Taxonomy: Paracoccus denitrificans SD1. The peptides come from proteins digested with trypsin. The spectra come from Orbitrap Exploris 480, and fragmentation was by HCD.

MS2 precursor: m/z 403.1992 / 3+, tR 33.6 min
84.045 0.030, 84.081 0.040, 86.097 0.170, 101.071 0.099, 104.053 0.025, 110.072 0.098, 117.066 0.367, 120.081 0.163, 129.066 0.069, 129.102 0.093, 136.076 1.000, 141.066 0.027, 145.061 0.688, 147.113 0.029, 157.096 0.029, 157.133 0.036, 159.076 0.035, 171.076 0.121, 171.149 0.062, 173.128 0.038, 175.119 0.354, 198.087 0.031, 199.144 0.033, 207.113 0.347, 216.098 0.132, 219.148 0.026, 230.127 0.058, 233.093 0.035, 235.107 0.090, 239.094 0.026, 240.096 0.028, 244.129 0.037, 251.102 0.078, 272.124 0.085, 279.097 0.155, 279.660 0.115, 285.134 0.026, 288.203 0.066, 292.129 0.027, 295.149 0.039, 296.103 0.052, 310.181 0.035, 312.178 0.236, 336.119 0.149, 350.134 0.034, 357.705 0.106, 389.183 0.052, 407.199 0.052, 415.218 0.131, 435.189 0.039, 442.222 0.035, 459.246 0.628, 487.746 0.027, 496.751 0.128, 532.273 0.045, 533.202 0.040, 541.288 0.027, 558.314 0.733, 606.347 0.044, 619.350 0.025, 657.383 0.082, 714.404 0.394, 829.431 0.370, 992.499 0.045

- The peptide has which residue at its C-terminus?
  Arginine, written R.

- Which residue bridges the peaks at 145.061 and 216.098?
  Here the gap is 71.037, a match for alanine (A) with its residue mass of 71.037.

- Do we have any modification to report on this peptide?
  No, there is none to report.

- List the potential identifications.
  {"SGAYDGVVFHR": "near certain"}

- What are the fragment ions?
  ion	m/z
y(1)+	175.119
y(2)+	312.178
y(3)+	459.246
y(3)++	230.127
y(4)+	558.314
y(4)++	279.660
y(5)+	657.383
y(6)+	714.404
y(6)++	357.705
y(7)+	829.431
y(7)++	415.218
y(8)+	992.499
y(8)++	496.751
y(9)++	532.273
b(2)+	145.061
b(3)+	216.098
y(2)-NH3+	295.149
y(3)-NH3+	442.222
y(4)-NH3+	541.288
y(8)-H2O++	487.746
b(3)-H2O+	198.087
b(6)-H2O+	533.202
a(2)+	117.066
internal GA-CO	101.071
internal GA	129.066
internal GV-CO	129.102
internal GV	157.096
internal VV-CO	171.149
internal VV	199.144
internal AY-CO	207.113
internal AY	235.107
internal YD-CO	251.102
internal DGV	272.124
internal YD	279.097
internal FH	285.134
internal GAY	292.129
internal YDG	336.119
internal AYD	350.134
internal YDGV	435.189
immonium H	110.072
immonium F	120.081
immonium Y	136.076

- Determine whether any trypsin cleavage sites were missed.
  There are none.

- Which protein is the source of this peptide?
  Peptidyl-prolyl cis-trans isomerase (Pden_1916, A1B3B6), residues 70 to 80.

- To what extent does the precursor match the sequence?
  -2.0 ppm, based on a calculated m/z of 403.2000.

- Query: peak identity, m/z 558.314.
  That peak, m/z 558.314, is y(4)+: the last 4 residues (VFHR), charge 1+.